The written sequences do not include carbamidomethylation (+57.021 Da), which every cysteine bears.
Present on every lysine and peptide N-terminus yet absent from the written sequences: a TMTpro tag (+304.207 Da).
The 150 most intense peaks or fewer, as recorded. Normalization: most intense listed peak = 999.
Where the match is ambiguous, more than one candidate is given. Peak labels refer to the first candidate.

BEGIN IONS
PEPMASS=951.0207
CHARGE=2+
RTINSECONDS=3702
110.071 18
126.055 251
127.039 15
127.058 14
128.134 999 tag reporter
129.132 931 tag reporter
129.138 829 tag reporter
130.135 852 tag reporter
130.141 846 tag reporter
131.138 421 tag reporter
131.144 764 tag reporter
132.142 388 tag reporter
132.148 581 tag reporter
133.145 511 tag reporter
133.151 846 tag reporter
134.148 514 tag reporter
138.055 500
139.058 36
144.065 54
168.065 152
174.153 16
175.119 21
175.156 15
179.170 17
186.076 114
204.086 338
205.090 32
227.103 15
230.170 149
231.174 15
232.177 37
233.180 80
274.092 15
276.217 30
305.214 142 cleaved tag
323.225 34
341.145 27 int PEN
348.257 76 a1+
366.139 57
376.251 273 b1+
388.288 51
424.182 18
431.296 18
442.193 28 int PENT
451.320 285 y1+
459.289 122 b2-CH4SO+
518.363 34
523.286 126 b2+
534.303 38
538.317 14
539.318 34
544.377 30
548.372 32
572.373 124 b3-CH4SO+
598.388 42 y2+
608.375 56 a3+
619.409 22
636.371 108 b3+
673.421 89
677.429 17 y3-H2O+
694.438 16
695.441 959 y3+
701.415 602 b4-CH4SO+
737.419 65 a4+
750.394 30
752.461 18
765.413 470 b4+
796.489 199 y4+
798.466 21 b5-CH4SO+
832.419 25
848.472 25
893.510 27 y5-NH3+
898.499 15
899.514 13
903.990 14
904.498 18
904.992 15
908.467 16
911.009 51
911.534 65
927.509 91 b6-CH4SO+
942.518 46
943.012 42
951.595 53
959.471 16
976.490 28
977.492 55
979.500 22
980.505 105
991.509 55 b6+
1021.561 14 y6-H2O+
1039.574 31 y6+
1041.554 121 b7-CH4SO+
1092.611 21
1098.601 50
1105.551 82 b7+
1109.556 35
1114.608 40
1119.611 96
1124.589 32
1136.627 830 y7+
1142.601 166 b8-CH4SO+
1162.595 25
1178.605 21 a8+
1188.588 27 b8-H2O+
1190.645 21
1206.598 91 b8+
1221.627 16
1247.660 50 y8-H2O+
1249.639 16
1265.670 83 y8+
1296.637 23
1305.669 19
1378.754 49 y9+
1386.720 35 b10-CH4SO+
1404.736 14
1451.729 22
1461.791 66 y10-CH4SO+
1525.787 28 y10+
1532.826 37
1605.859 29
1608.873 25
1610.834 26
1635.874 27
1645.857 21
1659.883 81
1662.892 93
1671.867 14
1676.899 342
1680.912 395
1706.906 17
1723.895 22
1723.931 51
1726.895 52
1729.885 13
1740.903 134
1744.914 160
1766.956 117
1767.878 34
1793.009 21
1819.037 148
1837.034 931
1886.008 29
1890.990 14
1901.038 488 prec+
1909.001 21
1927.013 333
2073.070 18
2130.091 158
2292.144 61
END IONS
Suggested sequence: AM[Oxidation]LEPENTPFK
Confidence: almost certain, 99%
Also possible: none in contention
Mods: oxidation on M2
Precursor mass error: +0.4 ppm
Bond coverage: 10 of 10
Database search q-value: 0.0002
Organism: Rattus norvegicus
Order not fixed by the main ion series: none

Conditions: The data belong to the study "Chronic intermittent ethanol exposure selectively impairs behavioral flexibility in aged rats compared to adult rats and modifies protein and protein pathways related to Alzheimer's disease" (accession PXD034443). Species: Rattus norvegicus. Sample conditions: material: hippocampus; time: aged (70 weeks old at start); tmt mix: ethanol gavage and water gavage rats; fraction: 24. Proteolysis: trypsin. The experiment used Q Exactive HF as its mass spectrometer.